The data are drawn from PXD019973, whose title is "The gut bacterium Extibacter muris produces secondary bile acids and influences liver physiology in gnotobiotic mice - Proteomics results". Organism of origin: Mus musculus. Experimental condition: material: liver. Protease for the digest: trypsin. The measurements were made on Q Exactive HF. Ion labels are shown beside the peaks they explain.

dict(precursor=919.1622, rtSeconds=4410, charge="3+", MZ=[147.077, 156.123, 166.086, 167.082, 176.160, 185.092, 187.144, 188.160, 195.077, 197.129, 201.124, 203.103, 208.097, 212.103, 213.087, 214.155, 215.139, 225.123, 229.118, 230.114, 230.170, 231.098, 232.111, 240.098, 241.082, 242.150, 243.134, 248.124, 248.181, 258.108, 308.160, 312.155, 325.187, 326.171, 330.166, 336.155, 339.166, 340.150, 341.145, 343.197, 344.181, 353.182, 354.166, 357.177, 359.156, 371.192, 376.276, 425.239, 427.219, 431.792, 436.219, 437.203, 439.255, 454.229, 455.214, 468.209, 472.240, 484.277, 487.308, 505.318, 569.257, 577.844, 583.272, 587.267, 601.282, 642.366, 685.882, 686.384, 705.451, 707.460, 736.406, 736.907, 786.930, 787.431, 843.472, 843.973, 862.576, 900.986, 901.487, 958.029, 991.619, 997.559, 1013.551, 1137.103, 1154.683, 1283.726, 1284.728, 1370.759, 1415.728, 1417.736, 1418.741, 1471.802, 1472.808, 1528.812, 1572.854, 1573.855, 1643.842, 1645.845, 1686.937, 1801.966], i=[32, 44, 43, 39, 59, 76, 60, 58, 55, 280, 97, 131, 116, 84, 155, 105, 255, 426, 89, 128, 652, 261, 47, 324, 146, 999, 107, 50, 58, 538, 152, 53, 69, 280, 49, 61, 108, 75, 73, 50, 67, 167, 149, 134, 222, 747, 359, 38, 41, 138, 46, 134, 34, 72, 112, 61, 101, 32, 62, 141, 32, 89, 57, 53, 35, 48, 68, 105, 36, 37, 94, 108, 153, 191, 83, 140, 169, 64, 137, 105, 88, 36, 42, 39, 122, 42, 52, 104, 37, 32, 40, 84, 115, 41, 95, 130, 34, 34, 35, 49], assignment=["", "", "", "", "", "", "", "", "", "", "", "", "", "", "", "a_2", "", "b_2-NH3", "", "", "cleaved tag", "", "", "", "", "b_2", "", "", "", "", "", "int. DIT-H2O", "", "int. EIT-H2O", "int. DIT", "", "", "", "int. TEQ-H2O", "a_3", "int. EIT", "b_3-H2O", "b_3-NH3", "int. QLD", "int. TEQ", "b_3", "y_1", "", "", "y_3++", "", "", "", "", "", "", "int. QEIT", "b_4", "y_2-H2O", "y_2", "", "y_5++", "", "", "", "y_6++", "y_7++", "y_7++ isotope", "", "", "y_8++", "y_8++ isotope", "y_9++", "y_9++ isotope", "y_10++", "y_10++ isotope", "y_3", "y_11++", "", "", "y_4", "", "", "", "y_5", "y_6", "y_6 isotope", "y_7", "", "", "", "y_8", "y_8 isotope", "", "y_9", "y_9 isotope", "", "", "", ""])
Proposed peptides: {"IQEITEQLDITTSEYEK[TMT6plex]EK[TMT6plex]": "99%"}
Formula: C115[13C]8H201N25[15N]2O43 | Theoretical neutral mass: 2754.4581 Da | Precursor mass error: +2.4 ppm | Intensity explained: 58% | Cleavages seen: 14 of 18 | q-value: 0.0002 | Protein match: 60 kDa heat shock protein, mitochondrial (Hspd1, P63038) | Protein positions: 371-389 | Observed mass: 2754.465 Da | Order not fixed by the main ion series: I1-Q2, T5-L8